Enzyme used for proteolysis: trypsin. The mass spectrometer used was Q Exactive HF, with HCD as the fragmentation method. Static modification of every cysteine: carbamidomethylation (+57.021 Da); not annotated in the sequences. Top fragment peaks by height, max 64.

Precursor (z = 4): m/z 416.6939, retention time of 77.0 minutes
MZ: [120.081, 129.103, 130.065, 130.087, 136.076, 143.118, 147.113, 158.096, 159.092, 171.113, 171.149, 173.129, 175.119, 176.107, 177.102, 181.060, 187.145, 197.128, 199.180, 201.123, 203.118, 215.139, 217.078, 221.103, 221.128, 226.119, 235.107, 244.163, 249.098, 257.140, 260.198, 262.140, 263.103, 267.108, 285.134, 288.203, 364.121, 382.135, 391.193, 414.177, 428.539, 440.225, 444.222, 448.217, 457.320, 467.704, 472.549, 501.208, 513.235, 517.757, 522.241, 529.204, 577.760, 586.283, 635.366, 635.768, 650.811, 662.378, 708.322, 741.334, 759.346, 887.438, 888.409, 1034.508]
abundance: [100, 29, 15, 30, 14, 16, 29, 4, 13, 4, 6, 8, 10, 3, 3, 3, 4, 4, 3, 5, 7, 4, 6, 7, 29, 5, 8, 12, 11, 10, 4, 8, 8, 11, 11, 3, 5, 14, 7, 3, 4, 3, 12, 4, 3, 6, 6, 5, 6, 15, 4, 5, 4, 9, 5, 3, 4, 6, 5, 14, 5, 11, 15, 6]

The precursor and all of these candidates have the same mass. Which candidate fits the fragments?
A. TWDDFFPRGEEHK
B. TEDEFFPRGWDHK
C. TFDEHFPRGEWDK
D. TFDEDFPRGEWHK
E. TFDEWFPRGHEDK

C

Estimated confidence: almost certain
Fragment matches:
F immonium	120.08
y1-H2O	129.10
y1-NH3	130.09
y1	147.11
W immonium	159.09
a2	221.13
int FD-CO	235.11
int EH-H2O	249.10
int HF-CO	257.14
y2	262.14
int FD	263.10
int EH	267.11
int HF	285.13
int DEH	382.14
y9^3	391.19
int EHF	414.18
int PRGE	440.23
y7^2	444.22
y3	448.22
y11^3	472.55
y8^2	517.76
int FDEH	529.20
y9^2	586.28
y10^2	650.81
y11^2	708.32
int PRGEWD	741.33
y7	887.44
y8	1034.51